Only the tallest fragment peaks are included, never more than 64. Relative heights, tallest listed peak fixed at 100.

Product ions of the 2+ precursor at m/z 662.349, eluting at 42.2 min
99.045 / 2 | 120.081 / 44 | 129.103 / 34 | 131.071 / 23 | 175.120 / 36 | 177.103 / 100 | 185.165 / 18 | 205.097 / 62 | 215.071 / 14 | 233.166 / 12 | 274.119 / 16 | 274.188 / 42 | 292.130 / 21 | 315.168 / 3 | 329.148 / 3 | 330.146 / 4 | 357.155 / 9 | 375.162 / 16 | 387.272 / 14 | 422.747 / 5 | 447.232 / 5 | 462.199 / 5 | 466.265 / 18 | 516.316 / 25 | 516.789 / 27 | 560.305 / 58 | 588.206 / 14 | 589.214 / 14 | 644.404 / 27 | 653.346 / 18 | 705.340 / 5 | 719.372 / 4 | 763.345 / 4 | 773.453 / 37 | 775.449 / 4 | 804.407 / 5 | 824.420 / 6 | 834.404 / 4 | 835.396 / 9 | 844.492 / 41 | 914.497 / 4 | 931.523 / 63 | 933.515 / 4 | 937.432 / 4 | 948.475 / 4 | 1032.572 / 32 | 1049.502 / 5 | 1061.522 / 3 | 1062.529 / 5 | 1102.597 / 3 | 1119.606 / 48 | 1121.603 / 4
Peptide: GFSTSAEKEIVR
Confidence: 0.99
PTMs: none
Calculated monoisotopic mass: 1322.6830 Da
Explained intensity: 73%
Bonds covered: 9 of 11
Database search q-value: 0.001
Measured neutral mass: 1322.683 Da
Cleavage: one end was not made by the enzyme
Peak identities: 120.081: imm. F, 175.120: y1, 177.103: a2, 205.097: b2, 274.119: b3-18, 274.188: y2, 292.130: b3, 387.272: y3, 422.747: y7^2, 462.199: b5-18, 466.265: y8^2, 516.316: y4, 516.789: y9^2, 560.305: y10^2, 653.346: prec-18^2, 773.453: y6, 844.492: y7, 914.497: y8-17, 931.523: y8, 937.432: b9, 1032.572: y9, 1119.606: y10

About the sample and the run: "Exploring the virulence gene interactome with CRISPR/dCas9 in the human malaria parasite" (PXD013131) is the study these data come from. Organism(s): Plasmodium falciparum 3D7. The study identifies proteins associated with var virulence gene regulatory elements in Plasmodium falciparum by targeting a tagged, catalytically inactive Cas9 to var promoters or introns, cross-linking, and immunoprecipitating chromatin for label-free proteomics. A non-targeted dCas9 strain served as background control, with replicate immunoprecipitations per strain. Formaldehyde cross-linked ring-stage parasites, nuclear chromatin sonicated, anti-HA immunoprecipitation of dCas9-3HA, on-bead trypsin/LysC digestion, C18 StageTip desalting; nanoLC-MS/MS data-dependent label-free on Q Exactive HF-X. Recorded for this sample: strain: 3D7. The proteins were cleaved with trypsin. Tandem mass spectra were obtained on Q Exactive HF-X by means of HCD fragmentation.